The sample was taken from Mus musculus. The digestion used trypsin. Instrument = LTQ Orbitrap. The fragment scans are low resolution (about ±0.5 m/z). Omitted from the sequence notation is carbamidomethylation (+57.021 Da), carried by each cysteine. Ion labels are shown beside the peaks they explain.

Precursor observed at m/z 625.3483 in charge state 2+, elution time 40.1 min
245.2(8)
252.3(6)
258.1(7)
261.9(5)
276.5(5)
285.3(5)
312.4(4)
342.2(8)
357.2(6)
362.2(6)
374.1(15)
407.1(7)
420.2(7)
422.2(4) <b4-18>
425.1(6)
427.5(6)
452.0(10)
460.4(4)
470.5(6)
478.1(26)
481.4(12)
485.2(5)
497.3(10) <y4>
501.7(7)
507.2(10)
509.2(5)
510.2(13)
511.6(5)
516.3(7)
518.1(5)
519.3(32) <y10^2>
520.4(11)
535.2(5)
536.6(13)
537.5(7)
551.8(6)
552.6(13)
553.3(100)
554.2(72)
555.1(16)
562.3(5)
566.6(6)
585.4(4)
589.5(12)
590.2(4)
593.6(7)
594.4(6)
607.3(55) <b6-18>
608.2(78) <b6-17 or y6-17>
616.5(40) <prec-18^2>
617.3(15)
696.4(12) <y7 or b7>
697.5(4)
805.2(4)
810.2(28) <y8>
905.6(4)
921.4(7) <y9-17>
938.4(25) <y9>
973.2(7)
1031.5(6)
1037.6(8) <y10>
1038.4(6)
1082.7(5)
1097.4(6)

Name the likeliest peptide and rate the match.
VLVQNAAGSQEK[+6.0201]
How sure: 0.99